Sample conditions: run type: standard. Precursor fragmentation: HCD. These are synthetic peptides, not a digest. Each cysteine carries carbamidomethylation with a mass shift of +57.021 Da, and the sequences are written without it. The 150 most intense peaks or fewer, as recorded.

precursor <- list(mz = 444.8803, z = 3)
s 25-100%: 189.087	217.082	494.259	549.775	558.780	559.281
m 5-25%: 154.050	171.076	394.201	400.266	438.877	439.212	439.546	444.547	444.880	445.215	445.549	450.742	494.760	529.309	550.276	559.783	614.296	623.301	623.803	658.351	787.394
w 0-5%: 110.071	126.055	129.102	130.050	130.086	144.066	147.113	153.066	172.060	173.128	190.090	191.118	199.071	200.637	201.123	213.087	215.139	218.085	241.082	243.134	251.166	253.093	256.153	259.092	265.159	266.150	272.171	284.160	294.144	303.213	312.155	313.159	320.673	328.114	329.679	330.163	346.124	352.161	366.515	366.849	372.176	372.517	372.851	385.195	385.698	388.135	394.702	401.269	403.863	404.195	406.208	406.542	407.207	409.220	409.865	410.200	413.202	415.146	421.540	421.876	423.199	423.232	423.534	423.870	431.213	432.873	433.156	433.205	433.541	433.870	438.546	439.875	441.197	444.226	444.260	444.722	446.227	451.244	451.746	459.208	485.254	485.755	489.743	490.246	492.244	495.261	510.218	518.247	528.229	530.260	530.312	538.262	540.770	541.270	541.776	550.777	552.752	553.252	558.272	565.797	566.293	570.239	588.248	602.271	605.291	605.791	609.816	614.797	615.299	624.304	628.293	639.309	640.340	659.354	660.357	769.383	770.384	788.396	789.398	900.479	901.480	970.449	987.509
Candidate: SEESLEEEPRK, probability 99%
Error: -1.1 ppm | Matched intensity: 86% | Bonds covered: 10 of 10 | Order taken from the database: none
Peak labels: 129.102 (y1-H2O); 130.086 (y1-NH3); 147.113 (y1); 173.128 (int SL-CO); 189.087 (a2); 190.090 (a2 M+1); 199.071 (b2-H2O); 200.637 (y3^2); 201.123 (int SL); 215.139 (int LE-CO); 217.082 (b2); 218.085 (b2 M+1); 241.082 (int EE-H2O); 243.134 (int LE); 256.153 (y4-H2O^2); 259.092 (int EE); 265.159 (y4^2); 303.213 (y2); 312.155 (int ESL-H2O); 313.159 (int ESL-H2O M+1); 320.673 (y5-H2O^2); 328.114 (b3-H2O); 329.679 (y5^2); 330.163 (int ESL); 346.124 (b3); 372.176 (int LEE); 385.195 (y6-H2O^2); 385.698 (y6-H2O^2 M+1); 388.135 (int EEE); 394.201 (y6^2); 394.702 (y6^2 M+1); 400.266 (y3); 401.269 (y3 M+1); 415.146 (b4-H2O); 433.156 (b4); 438.877 (prec-H2O^3); 439.212 (prec-H2O^3 M+1); 439.546 (prec-H2O^3 M+2); 444.880 (prec^3); 445.215 (prec^3 M+1); 445.549 (prec^3 M+2); 450.742 (y7^2); 451.244 (y7^2 M+1); 451.746 (y7^2 M+2); 459.208 (int EESL); 485.254 (y8-H2O^2); 485.755 (y8-H2O^2 M+1); 494.259 (y8^2); 494.760 (y8^2 M+1); 495.261 (y8^2 M+2); 528.229 (b5-H2O); 529.309 (y4); 530.312 (y4 M+1); 549.775 (y9-H2O^2); 550.276 (y9-H2O^2 M+1); 550.777 (y9-H2O^2 M+2); 558.780 (y9^2); 559.281 (y9^2 M+1); 559.783 (y9^2 M+2); 614.296 (y10-H2O^2); 614.797 (y10-H2O^2 M+1); 615.299 (y10-H2O^2 M+2); 623.301 (y10^2); 623.803 (y10^2 M+1); 624.304 (y10^2 M+2); 640.340 (y5-H2O); 658.351 (y5); 659.354 (y5 M+1); 660.357 (y5 M+2); 769.383 (y6-H2O); 770.384 (y6-H2O M+1); 787.394 (y6); 788.396 (y6 M+1); 789.398 (y6 M+2); 900.479 (y7); 901.480 (y7 M+1); 987.509 (y8)
Likely interfering peptide: DHVSKETESFR (3+), giving 253.093 (b2); 352.161 (b3); 409.220 (y3); 538.262 (y4); 639.309 (y5)